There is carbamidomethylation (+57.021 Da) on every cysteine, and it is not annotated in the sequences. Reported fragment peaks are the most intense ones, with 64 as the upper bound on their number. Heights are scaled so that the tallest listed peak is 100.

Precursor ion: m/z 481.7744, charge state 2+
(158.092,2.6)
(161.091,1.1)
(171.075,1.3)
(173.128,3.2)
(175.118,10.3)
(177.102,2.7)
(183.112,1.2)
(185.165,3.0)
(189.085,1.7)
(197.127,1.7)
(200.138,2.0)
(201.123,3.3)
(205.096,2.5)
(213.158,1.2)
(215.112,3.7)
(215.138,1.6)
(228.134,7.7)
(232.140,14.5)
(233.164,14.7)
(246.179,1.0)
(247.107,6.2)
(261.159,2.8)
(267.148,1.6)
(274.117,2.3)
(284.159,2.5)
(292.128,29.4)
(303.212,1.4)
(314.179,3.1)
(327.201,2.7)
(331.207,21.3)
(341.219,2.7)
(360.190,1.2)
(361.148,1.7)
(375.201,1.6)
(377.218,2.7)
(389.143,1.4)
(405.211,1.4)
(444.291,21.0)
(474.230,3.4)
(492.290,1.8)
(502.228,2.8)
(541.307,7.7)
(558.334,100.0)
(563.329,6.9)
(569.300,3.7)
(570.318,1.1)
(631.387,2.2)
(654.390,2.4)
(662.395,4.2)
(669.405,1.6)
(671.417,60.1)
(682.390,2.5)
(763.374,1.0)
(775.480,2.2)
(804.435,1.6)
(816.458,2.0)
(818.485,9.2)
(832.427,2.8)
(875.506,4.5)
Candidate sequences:
  SGFINLVGR 99%
Formula: C43H71N13O12 | Share of listed intensity explained: 83% | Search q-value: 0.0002
Interpreted peaks:
(158.092,2.6) y(1)-17
(161.091,1.1) none
(171.075,1.3) none
(173.128,3.2) none
(175.118,10.3) y(1)
(177.102,2.7) int. GF-28
(183.112,1.2) none
(185.165,3.0) int. LV-28
(189.085,1.7) none
(197.127,1.7) none
(200.138,2.0) int. IN-28
(201.123,3.3) none
(205.096,2.5) int. GF
(213.158,1.2) int. LV
(215.112,3.7) y(2)-17
(215.138,1.6) none
(228.134,7.7) int. IN
(232.140,14.5) y(2)
(233.164,14.7) int. FI-28
(246.179,1.0) none
(247.107,6.2) none
(261.159,2.8) int. FI
(267.148,1.6) none
(274.117,2.3) b(3)-18
(284.159,2.5) none
(292.128,29.4) b(3)
(303.212,1.4) none
(314.179,3.1) y(3)-17
(327.201,2.7) int. NLV
(331.207,21.3) y(3)
(341.219,2.7) int. INL
(360.190,1.2) none
(361.148,1.7) none
(375.201,1.6) int. FIN
(377.218,2.7) a(4)
(389.143,1.4) none
(405.211,1.4) b(4)
(444.291,21.0) y(4)
(474.230,3.4) none
(492.290,1.8) none
(502.228,2.8) b(5)-17
(541.307,7.7) y(5)-17
(558.334,100.0) y(5)
(563.329,6.9) none
(569.300,3.7) none
(570.318,1.1) none
(631.387,2.2) none
(654.390,2.4) y(6)-17
(662.395,4.2) none
(669.405,1.6) none
(671.417,60.1) y(6)
(682.390,2.5) none
(763.374,1.0) none
(775.480,2.2) none
(804.435,1.6) none
(816.458,2.0) none
(818.485,9.2) y(7)
(832.427,2.8) none
(875.506,4.5) y(8)

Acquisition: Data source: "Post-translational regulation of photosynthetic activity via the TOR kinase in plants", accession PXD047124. Sample source (organism): Nicotiana benthamiana. The study asks how TOR kinase regulates the chloroplast ppGpp synthase RSH3. Proteomic runs in Nicotiana benthamiana leaves test proximity labelling of proteins by TurboID-LST8 against a TurboID-YFP control (with or without co-expressed RSH3-GFP, 30 min or 2 h biotin). They also map phosphosites on immunoprecipitated RSH3 N-terminal region-GFP after TOR inhibition with AZD-8055 or a mock control. Conditions of this sample: material: leaf; treatment: biotin labelling; time: 2 h; extract: streptavidin enrichment of biotinylated proteins. The protease here was trypsin. For these measurements the instrument was Q Exactive and fragmentation was done by HCD.